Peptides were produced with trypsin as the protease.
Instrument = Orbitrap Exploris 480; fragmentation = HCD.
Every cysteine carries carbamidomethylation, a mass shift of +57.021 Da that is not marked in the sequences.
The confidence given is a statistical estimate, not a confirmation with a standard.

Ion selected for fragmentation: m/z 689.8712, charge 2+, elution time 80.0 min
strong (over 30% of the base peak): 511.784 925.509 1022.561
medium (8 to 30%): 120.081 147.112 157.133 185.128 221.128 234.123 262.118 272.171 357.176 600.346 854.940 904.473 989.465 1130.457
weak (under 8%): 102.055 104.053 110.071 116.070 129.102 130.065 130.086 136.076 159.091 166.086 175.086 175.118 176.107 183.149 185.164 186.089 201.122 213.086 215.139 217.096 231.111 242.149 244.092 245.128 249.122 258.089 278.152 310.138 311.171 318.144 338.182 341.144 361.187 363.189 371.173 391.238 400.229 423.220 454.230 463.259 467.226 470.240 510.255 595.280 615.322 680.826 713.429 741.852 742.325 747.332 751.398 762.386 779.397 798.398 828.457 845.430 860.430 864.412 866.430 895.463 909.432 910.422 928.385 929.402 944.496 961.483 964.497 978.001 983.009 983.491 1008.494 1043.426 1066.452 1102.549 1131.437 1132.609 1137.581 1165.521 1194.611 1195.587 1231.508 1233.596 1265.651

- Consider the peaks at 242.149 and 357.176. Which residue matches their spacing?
  The gap amounts to 115.027; the matching residue is aspartate (D) at residue mass 115.027.

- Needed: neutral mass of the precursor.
  Neutral mass = 2 × (m/z − 1.00728) = 1377.728 Da.

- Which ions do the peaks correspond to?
  157.133 (a2+), 175.118 (y1+), 185.128 (b2+), 201.122 (int. IS), 213.086 (int. DP), 242.149 (b3+), 244.092 (int. AGD), 272.171 (y2+), 310.138 (int. DPP), 341.144 (int. AGDP), 357.176 (b4+), 400.229 (y3+), 423.220 (int. PPDI), 454.230 (b5+), 463.259 (y8++), 510.255 (int. PPDIS), 511.784 (y9++), 600.346 (y5+), 713.429 (y6+), 751.398 (a8+), 779.397 (b8+), 828.457 (y7+), 866.430 (b9+), 925.509 (y8+), 1022.561 (y9+), 1137.581 (y10+), 1194.611 (y11+), 1265.651 (y12+)

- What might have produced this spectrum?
  LAGDPPDISLQPR
Est. probability: 99%
Further peaks fit a co-eluting peptide: FTSDWM[Oxidation]QEYR [z=2] - 249.122 (b2+), 338.182 (y2+), 467.226 (y3+), 595.280 (y4+), 1043.426 (y7+), 1130.457 (y8+), 1231.508 (y9+)